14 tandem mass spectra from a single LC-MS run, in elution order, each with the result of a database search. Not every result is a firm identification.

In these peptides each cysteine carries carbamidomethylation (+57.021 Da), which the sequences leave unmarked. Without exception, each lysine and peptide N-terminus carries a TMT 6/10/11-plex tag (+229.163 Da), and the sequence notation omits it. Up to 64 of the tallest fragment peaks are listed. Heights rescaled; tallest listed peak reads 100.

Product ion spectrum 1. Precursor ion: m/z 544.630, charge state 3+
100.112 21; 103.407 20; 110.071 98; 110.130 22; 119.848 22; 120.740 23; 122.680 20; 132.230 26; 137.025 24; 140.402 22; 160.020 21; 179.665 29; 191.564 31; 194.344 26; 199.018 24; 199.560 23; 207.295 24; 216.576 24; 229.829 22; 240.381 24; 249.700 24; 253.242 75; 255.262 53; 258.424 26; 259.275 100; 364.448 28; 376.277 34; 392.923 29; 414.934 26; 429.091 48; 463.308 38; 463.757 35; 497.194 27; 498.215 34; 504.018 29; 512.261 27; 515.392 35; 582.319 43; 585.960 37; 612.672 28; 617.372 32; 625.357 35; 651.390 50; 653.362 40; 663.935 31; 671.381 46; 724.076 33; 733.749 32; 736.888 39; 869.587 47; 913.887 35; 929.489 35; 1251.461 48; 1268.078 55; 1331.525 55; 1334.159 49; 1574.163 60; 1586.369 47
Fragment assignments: y1 +K (376.277), y2 +S (463.308), y4 +ST (651.390), b3 +SQH (582.319), b4 +A (653.362), imm H (110.071)
Shortlist:
* SQHAQEASTSK (confidence 0.70)

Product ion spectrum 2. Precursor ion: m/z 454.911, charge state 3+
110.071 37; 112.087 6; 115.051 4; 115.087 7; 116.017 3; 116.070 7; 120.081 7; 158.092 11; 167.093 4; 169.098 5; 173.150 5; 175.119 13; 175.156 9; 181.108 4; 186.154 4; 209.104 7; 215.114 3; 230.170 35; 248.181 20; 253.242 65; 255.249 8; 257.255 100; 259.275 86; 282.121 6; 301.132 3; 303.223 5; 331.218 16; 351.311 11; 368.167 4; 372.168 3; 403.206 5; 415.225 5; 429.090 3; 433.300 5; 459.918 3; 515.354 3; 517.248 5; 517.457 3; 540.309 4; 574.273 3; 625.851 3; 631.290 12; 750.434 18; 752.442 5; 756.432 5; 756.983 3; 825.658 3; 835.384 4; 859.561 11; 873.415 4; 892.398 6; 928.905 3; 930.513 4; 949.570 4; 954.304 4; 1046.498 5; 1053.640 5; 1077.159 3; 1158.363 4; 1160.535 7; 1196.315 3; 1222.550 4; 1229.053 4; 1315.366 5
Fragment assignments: no assignments
Shortlist: none found

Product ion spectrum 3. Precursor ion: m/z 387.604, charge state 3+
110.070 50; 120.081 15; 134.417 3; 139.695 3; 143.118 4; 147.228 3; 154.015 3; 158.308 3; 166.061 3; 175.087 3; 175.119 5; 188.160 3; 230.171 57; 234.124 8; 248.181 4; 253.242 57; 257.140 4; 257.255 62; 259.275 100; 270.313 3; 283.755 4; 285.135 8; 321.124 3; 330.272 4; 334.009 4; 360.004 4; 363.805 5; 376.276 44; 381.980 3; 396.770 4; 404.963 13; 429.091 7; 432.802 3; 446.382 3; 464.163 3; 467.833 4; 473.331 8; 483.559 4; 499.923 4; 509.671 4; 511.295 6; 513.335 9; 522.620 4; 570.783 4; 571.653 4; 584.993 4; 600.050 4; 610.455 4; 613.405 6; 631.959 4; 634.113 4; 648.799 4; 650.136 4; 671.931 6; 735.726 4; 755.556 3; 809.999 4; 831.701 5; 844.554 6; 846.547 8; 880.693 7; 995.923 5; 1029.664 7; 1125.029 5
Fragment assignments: no assignments
Shortlist: unassigned

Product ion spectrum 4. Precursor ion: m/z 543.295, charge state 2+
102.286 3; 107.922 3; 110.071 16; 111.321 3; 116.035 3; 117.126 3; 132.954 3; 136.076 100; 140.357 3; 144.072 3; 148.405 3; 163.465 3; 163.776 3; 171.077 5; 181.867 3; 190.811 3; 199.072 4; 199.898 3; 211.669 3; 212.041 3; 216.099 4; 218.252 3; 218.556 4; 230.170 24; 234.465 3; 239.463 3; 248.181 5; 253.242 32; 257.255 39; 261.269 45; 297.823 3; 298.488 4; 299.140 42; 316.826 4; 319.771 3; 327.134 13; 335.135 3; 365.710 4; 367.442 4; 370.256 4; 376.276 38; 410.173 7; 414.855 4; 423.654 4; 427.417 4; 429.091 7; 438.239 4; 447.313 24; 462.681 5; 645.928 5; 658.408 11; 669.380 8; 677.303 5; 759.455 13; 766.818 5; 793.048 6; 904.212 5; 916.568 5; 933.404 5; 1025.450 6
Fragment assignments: no assignments
Shortlist: unidentified

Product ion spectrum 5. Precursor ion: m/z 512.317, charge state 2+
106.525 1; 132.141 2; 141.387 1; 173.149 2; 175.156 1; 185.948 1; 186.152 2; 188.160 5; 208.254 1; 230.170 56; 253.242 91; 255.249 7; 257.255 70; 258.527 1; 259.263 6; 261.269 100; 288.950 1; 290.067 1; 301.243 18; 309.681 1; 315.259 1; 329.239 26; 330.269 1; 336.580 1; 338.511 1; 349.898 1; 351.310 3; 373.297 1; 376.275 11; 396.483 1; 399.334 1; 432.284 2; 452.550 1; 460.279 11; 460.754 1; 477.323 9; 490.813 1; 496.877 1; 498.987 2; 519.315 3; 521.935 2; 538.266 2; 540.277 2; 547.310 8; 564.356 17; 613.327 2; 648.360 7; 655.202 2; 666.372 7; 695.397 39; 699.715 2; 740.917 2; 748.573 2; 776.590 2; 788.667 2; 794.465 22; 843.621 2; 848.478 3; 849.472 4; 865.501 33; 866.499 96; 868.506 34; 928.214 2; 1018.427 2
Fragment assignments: no assignments
Shortlist: no reliable match

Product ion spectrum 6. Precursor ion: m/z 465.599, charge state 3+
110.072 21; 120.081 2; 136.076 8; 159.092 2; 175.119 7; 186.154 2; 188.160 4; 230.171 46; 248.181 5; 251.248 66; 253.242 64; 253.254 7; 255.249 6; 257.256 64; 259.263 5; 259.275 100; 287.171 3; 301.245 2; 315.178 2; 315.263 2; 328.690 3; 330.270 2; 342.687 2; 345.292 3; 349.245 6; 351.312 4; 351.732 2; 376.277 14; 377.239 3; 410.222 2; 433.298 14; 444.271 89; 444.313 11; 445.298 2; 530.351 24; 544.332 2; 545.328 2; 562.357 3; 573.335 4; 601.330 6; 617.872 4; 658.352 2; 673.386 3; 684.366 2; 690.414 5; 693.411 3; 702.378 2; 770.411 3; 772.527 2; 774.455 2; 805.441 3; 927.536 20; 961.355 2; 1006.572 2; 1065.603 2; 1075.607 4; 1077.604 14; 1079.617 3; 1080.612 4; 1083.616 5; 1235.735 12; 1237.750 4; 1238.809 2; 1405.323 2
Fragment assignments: y1 +K (376.277), y2 +G (433.298), y3 +P (530.351), y4 +Y (693.411), b1 +F (377.239), b3 +SH (601.330), b4 +T (702.378), b4-H2O (684.366), b4-H2O^2 (342.687), a1 (349.245), a3 (573.335), imm H (110.072), imm F (120.081), imm Y (136.076), tag ion (230.171)
Shortlist:
* FSHTYPGK (confidence 0.90)

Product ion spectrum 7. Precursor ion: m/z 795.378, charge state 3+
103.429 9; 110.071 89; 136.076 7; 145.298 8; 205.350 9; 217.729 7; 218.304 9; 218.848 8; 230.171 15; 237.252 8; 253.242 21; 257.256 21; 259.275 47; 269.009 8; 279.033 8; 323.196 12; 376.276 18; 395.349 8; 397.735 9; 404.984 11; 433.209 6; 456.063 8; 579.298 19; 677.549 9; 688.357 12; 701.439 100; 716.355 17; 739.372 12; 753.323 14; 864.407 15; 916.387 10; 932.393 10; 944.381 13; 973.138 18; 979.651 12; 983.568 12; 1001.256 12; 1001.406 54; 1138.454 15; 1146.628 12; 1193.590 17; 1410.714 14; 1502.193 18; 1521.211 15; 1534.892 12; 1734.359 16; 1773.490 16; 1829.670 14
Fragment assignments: y1 +K (376.276), y4 +PID (701.439), b6 (944.381), b7 +G (1001.406), b8 +H (1138.454), a6 (916.387), imm H (110.071), imm Y (136.076), tag ion (230.171)
Shortlist:
* GSCSCYGHASQCVPIDK (confidence 0.75)

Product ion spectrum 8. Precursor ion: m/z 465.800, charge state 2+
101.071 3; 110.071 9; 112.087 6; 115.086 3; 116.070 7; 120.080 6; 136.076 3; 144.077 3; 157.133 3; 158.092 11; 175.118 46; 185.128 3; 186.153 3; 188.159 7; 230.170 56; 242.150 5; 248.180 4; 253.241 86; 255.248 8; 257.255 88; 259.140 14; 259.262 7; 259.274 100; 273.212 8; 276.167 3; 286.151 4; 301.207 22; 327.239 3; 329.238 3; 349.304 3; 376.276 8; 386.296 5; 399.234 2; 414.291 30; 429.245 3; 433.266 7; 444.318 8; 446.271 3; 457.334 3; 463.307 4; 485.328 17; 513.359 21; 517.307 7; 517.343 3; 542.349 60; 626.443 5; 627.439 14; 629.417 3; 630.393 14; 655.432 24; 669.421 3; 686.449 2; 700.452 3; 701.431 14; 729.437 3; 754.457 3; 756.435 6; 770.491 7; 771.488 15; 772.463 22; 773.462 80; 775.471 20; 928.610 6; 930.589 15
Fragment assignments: y1 +R (175.118), y2 +T (276.167), y4 +GL (446.271), y5 +A (517.307), y6 +L (630.393), b1 +A (301.207), b2 +L (414.291), b3 +A (485.328), b4 +G (542.349), b5 +L (655.432), y1-NH3 (158.092), y2-NH3 (259.140), y4-NH3 (429.245), a1 (273.212), a2 (386.296), a3 (457.334), a5 (627.439), p (930.589), int. LAG (242.150), imm R-NH3 (112.087), tag ion (230.170)
Shortlist:
* ALAGLTR (confidence 0.85)

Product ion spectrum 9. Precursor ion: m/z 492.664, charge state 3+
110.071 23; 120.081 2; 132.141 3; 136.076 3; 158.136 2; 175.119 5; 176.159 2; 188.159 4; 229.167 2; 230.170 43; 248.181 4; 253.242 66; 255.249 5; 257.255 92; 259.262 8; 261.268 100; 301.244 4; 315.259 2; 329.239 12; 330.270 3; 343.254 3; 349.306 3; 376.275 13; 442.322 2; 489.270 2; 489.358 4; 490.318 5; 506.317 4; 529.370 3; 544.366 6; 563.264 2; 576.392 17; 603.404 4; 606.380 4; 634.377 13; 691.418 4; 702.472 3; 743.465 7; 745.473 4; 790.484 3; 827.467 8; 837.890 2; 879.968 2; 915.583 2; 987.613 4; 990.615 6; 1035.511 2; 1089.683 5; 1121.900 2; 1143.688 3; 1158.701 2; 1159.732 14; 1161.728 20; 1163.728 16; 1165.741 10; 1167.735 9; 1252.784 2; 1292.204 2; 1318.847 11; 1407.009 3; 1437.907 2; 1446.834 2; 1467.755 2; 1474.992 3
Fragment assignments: y1 +K (376.275), y2 +L (489.358), y3 +S (576.392), y4 +D (691.418), y5 +V (790.484), b1 +V (329.239), b5 (987.613), a1 (301.244), tag ion (230.170)
Shortlist:
* VKVDSLK (confidence 0.90)

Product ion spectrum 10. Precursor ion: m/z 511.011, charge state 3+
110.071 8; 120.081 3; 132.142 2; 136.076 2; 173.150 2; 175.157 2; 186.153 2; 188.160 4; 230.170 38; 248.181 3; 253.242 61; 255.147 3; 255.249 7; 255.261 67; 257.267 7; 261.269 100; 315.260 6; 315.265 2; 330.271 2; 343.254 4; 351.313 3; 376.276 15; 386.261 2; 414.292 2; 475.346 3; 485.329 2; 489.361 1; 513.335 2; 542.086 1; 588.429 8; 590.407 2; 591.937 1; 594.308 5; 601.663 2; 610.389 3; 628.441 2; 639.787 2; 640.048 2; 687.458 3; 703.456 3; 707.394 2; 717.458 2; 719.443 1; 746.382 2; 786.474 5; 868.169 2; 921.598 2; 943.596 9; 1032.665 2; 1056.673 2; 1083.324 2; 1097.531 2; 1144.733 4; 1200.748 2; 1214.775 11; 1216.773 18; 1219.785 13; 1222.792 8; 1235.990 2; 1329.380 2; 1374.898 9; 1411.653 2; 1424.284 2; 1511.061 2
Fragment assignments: y1 +K (376.276), y2 +V (475.346), y3 +I (588.429), y4 +D (703.456), b1 +L (343.254), b4 +KQD (943.596), b5 +I (1056.673), a1 (315.260), tag ion (230.170)
Shortlist:
* LKQDIVK (confidence 0.45)
* QLKDLVK (confidence 0.30)
Another sequence also explains some of the peaks.

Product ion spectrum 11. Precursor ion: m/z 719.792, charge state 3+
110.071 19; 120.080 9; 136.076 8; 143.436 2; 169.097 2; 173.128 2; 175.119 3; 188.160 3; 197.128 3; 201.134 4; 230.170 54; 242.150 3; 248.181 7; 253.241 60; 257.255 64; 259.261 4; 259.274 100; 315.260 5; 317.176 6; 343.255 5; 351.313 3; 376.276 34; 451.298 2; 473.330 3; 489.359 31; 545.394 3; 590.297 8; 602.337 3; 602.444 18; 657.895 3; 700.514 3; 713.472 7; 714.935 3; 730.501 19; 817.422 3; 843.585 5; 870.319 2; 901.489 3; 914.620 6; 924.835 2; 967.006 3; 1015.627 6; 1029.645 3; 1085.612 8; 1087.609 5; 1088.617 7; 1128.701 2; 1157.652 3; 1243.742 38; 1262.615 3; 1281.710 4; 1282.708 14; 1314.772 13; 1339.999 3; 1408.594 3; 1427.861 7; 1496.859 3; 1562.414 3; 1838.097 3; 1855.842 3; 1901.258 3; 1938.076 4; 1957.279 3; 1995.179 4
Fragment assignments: no assignments
Shortlist: not identified

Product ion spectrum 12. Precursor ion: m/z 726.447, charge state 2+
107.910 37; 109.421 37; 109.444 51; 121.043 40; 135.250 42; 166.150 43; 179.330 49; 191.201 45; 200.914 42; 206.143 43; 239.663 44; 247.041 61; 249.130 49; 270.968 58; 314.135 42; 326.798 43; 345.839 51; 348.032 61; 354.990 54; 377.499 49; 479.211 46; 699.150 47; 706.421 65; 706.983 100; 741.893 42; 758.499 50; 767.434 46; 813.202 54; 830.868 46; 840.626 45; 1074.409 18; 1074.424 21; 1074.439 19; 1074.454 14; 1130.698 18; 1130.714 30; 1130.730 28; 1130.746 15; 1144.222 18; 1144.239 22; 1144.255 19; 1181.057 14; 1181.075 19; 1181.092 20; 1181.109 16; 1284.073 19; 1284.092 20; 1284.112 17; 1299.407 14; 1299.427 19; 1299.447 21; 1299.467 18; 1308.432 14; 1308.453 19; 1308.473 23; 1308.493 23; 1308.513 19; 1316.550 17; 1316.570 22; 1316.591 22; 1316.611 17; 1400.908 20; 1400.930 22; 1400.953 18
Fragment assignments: no assignments
Shortlist: unidentified

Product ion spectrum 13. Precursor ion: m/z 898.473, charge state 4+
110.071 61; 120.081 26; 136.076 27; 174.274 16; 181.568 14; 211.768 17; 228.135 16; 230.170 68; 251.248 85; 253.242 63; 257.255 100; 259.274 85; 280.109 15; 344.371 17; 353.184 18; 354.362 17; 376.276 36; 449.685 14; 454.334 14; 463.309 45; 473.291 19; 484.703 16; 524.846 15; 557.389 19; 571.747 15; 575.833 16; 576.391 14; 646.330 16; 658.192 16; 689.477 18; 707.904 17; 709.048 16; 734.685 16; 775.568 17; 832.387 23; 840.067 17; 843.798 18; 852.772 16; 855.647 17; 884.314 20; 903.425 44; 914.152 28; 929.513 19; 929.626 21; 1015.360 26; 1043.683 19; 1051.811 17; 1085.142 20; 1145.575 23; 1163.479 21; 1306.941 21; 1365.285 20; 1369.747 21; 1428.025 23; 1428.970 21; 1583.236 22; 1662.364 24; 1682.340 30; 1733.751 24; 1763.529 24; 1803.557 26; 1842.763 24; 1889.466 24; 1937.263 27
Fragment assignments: no assignments
Shortlist: no confident match

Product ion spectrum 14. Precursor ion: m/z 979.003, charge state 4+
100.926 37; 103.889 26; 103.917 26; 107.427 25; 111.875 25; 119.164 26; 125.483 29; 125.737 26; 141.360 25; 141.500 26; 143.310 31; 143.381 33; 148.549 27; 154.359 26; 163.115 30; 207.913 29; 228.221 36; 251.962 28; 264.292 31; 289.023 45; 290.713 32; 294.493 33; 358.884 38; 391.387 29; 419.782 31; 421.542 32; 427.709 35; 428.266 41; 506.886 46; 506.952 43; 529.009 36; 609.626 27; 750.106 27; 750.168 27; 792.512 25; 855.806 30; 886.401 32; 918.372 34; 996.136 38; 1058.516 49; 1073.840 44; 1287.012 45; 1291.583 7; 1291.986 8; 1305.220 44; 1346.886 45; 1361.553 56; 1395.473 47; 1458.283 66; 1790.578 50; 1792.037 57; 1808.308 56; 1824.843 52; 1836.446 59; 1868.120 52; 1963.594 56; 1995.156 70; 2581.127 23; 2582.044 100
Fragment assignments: no assignments
Shortlist: unknown

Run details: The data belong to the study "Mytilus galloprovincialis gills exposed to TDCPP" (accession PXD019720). Species of origin: Mytilus galloprovincialis. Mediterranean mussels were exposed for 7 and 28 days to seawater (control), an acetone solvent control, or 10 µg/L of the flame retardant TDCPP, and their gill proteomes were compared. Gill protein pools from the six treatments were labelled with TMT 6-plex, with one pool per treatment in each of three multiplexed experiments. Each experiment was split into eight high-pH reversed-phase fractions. Protease for the digest: trypsin. Acquisition was done on LTQ Orbitrap Elite.